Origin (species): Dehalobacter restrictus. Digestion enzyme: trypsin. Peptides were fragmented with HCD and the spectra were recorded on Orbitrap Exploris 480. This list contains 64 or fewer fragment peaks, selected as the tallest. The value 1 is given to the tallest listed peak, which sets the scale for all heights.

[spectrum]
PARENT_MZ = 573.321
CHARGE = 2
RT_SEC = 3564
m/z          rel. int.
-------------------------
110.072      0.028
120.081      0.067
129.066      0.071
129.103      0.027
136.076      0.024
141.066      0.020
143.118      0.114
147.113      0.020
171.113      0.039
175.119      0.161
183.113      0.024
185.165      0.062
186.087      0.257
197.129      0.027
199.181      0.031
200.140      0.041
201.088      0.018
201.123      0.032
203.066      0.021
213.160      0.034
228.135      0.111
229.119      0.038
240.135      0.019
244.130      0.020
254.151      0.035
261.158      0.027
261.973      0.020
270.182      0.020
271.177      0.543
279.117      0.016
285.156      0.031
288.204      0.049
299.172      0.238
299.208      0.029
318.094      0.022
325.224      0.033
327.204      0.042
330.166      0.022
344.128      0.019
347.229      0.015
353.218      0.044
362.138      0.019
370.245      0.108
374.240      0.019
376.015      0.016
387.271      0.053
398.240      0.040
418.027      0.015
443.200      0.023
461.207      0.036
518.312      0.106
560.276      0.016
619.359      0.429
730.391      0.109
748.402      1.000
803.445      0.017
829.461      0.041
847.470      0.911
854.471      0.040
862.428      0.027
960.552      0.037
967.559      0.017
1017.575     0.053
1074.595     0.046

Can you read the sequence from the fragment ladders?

Since the precursor at m/z 573.321 has charge 2+, its neutral mass is 1144.627 Da.

y series, read from the C-terminus, starting from water plus a proton (19.018):
y1 175.119: +156.101 = R
y2 288.204: +113.085 = L/I
y3 387.271: +99.067 = V
y4 518.312: +131.041 = M
y5 619.359: +101.047 = T
y6 748.402: +129.043 = E
y7 847.470: +99.068 = V
y8 960.552: +113.082 = L/I
y9 1017.575: +57.023 = G
y10 1074.595: +57.020 = G
Step from the last y ion to MH+: 71.04 = A

From the N-terminus, the b series, with one proton (1.007) as its origin:
b 129.066: +128.059 = a gap that may be Q, or A + G (this step gives no order)
b 186.087: +57.021 = G
b 299.172: +113.085 = L/I
b 398.240: +99.068 = V

Match = AGGLVETMVIR, mass (calc.) = 1144.627 Da. These steps cannot tell L from I.

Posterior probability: 0.99
Ions assigned: 748.402: y6; 847.470: y7; 271.177: y2-NH3; 619.359: y5; 186.087: b3; 299.172: b4; 175.119: y1; 143.118: internal-GL-CO; 228.135: internal-GGL; 730.391: y6-H2O; 370.245: y3-NH3; 518.312: y4; 129.066: b2; 185.165: internal-LV-CO; 1017.575: y9; 387.271: y3; 288.204: y2; 1074.595: y10; 327.204: internal-GGLV; 829.461: y7-H2O; 398.240: b5; 171.113: internal-GL; 229.119: internal-VE; 960.552: y8; 461.207: internal-VETM; 213.160: internal-LV; 201.123: internal-VE-CO; 330.166: internal-VET; 270.182: internal-GLV; 362.138: internal-ETM; 344.128: internal-ETM-H2O